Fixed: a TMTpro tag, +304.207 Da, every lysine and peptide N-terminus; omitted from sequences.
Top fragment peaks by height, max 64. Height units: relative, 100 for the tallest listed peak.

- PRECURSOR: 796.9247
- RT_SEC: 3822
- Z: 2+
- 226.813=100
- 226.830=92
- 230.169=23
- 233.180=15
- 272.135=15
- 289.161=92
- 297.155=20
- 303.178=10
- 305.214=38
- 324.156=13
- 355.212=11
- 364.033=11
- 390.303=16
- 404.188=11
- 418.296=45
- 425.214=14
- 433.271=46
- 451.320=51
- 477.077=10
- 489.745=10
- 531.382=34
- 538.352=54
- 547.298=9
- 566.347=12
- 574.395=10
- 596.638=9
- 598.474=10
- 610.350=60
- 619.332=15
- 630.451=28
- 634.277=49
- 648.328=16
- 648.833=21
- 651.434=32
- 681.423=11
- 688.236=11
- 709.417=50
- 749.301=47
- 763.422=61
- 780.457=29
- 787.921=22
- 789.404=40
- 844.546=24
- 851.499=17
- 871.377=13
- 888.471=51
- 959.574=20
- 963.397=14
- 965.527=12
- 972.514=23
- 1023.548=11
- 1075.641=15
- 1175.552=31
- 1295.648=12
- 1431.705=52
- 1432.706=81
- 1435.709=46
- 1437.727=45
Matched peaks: [(289.161, "y2"), (404.188, "y3"), (634.277, "y5"), (749.301, "y6"), (963.397, "y8"), (1175.552, "y10"), (418.296, "b1"), (531.382, "b2"), (630.451, "b3"), (844.546, "b5"), (959.574, "b6"), (272.135, "y2-NH3"), (390.303, "a1"), (787.921, "parent-H2O 2+"), (305.214, "whole tag")]
Ranking: {"ILVVDDTEDNR": "99%"}
Mods: only the fixed ones
Formula: C61[13C]7H114N16[15N]2O25
Mass error: -1.9 ppm
From protein: Sensory/regulatory protein RpfC (Bd0596, Q6MQ84)

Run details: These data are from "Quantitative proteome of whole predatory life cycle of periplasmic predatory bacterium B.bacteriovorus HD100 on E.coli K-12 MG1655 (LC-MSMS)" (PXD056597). Source species: Bdellovibrio bacteriovorus HD100. Conditions of this sample: strain: HD100 and K-12 MG1655; material: cell pellet; genotype: wild type; medium: Ca/HEPES buffer. Proteins were cut into peptides with trypsin. Spectra were acquired on Orbitrap Fusion Lumos.